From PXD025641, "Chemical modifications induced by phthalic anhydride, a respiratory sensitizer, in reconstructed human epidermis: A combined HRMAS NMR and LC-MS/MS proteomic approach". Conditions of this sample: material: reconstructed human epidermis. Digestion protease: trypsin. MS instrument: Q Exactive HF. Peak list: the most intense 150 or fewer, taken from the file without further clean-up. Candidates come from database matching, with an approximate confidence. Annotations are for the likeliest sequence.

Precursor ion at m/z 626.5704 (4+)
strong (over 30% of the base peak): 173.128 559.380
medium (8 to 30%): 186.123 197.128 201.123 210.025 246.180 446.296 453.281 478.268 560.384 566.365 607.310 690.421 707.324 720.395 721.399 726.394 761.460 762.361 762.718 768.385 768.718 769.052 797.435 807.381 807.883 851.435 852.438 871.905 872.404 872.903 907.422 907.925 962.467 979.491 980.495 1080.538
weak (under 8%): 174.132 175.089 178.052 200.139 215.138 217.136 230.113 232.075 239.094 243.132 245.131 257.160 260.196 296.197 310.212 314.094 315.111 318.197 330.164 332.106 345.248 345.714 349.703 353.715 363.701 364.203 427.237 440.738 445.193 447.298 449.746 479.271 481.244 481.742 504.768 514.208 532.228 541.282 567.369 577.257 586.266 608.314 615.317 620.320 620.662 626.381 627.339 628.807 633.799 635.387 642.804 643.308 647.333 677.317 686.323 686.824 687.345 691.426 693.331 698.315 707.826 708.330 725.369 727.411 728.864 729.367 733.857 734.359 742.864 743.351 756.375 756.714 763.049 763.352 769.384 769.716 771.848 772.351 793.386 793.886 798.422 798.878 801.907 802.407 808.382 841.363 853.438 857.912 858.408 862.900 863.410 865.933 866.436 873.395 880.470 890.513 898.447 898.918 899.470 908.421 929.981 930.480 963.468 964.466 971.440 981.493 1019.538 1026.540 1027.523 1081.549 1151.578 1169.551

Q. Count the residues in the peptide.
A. The peptide has 23 residues.

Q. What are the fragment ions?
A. 246.180 is y2, 345.248 is y3, 173.128 is y3++, 446.296 is y4, 559.380 is y5, 690.421 is y6, 345.714 is y6++, 761.460 is y7, 1019.538 is y9, 865.933 is y16++, 929.981 is y17++, 620.320 is y17+++, 725.369 is y20+++, 768.385 is y21+++, 201.123 is b2, 330.164 is b3, 445.193 is b4, 532.228 is b5, 642.804 is b12++, 686.323 is b13++, 742.864 is b14++, 807.381 is b15++, 871.905 is b16++, 907.422 is b17++, 215.138 is y4-NH3++, 514.208 is b5-H2O, 756.375 is b7-NH3, 633.799 is b12-H2O++, 677.317 is b13-H2O++, 733.857 is b14-H2O++, 798.878 is b15-NH3++, 862.900 is b16-H2O++, 898.918 is b17-NH3++, 217.136 is int ML-CO, 243.132 is int IE, 245.131 is int ML, 332.106 is int EDS, 447.298 is y4 isotope, 560.384 is y5 isotope, 643.308 is b12++ isotope, 686.824 is b13++ isotope, 691.426 is y6 isotope, 734.359 is b14-H2O++ isotope, 768.718 is y21+++ isotope, 769.052 is y21+++ 2nd isotope, 769.384 is y21+++ 3rd isotope, 807.883 is b15++ isotope, 808.382 is b15++ 2nd isotope, 866.436 is y16++ isotope, 872.404 is b16++ isotope, 872.903 is b16++ 2nd isotope, 907.925 is b17++ isotope, 908.421 is b17++ 2nd isotope, 930.480 is y17++ isotope

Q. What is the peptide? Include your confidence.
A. SIEDSIKSETHGSLEEAMLTVVK
Posterior probability: 99%
Probably co-isolated: AGKPVIC[Carbamidomethyl]ATQMLESMIK (3+, m/z 626.33): 257.160 is b3, 260.196 is y2, 453.281 is b5, 478.268 is y4, 566.365 is b6, 607.310 is y5, 720.395 is y6, 726.394 is b7, 797.435 is b8, 851.435 is y7, 979.491 is y8, 1026.540 is b10, 1080.538 is y9, 1151.578 is y10